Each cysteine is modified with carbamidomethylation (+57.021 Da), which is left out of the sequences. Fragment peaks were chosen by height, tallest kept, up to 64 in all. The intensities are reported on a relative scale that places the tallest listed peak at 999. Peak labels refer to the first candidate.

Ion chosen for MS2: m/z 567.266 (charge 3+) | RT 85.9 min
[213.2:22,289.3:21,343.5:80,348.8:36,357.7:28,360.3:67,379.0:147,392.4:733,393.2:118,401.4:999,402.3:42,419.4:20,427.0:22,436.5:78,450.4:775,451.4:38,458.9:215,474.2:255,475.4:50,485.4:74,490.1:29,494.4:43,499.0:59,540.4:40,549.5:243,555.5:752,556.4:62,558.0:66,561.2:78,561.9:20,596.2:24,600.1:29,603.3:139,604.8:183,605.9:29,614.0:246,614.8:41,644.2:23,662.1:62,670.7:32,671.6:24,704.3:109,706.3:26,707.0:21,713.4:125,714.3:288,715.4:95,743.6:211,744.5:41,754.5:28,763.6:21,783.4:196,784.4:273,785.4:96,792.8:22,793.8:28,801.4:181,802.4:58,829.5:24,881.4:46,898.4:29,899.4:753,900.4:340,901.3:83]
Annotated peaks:
289.3: y(2) +NR
360.3: y(3) +A
474.2: y(4) +N
603.3: y(5) +E
704.3: y(6) +T
801.4: y(7) +P
401.4: y(7)++
458.9: y(8)++ +D
494.4: y(9)++ +A
713.4: b(5)
784.4: b(6) +A
899.4: b(7) +D
450.4: b(7)++
549.5: b(9)++ +PT
614.0: b(10)++ +E
783.4: y(7)-H2O
881.4: b(7)-H2O
604.8: b(10)-H2O++
392.4: y(7)-H2O++ or b(6)++
475.4: y(4) isotope
785.4: b(6) isotope
802.4: y(7) isotope
900.4: b(7) isotope
Best match: FRDFFADPTENANR (confident)
Calculated mass: 1698.7750 Da
Matched intensity: 67%
Bond coverage: 8 of 13
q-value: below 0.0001
Observed mass: 1698.776 Da
Order not shown by the fragments: F1-F5, N13-R14

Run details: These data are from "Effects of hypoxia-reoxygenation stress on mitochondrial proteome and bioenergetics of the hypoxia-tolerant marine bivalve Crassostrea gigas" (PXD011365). Sampled organism(s): Magallana gigas. Sample conditions: material: gill mitochondria; extract: phosphoprotein-enriched mitochondrial proteins. Cleaved with trypsin. The data were collected using CID fragmentation. Expect fragment mass errors of up to 0.5 m/z.